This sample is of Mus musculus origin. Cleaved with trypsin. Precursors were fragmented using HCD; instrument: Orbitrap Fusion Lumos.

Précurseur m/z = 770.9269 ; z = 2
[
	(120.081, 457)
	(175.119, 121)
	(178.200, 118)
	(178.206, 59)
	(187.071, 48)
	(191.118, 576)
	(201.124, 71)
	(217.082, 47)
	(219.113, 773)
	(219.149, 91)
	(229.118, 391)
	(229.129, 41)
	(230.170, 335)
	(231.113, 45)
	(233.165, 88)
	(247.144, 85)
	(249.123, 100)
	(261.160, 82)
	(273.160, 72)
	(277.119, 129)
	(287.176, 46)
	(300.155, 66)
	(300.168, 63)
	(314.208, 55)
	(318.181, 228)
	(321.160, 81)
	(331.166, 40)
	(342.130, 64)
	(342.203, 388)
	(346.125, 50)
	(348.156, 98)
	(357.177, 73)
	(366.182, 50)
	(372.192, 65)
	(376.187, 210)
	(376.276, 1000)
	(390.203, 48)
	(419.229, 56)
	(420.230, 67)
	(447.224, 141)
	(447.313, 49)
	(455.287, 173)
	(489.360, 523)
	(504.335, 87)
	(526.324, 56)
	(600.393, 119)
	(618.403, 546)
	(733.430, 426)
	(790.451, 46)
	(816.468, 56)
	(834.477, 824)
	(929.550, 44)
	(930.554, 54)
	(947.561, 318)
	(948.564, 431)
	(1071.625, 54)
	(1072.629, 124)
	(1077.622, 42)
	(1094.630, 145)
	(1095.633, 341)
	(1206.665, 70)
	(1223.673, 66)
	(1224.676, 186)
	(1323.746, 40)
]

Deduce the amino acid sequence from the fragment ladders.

The precursor at m/z 770.9269, charge 2+, has a neutral mass of 1539.839 Da.

Take water plus a proton (19.018) as the start and read the y series from the C-terminus:
y1 376.276: +357.258 = K(+229.16)
y2 489.360: +113.084 = L/I
y3 618.403: +129.043 = E
y4 733.430: +115.027 = D
y5 834.477: +101.047 = T
y6 947.561: +113.084 = L/I
y7 1094.630: +147.069 = F
y8 1223.673: +129.043 = E
From the final y ion to the whole peptide (MH+): 317.17 = a stretch of undetermined residues

b ladder (N-terminus first), start = proton (1.007):
b2 219.113: +218.106 = a gap, perhaps A + F
b3 318.181: +99.068 = V
b4 447.224: +129.043 = E

So far the sequence reads {218.106}VEFLTDELK[TMT6plex], with masses in place of the unread parts. L stands for leucine or isoleucine, which have the same mass.

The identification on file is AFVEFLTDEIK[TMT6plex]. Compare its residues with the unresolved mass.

218.106 = AF (calculated 218.106)
Total: 1539.839 Da calculated, 1539.839 Da from the precursor.

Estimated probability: 99%
Identified fragments: y1 (376.276), y2 (489.360), y3 (618.403), y4 (733.430), y5 (834.477), y6 (947.561), y7 (1094.630), y8 (1223.673), b2 (219.113), b3 (318.181), b4 (447.224), y3-H2O (600.393), y5-H2O (816.468), y6-H2O (929.550), b3-H2O (300.168), a2 (191.118), a4 (419.229), internal-VE-CO (201.124), internal-TD (217.082), internal-FV-CO (219.149), internal-VE (229.118), internal-FL-CO (233.165), internal-FV (247.144), internal-EF-CO (249.123), internal-FL (261.160), internal-EF (277.119), internal-TDE (346.125), internal-EFL-H2O (372.192), internal-FVE (376.187), internal-EFL (390.203), imm F (120.081), tag ion (230.170)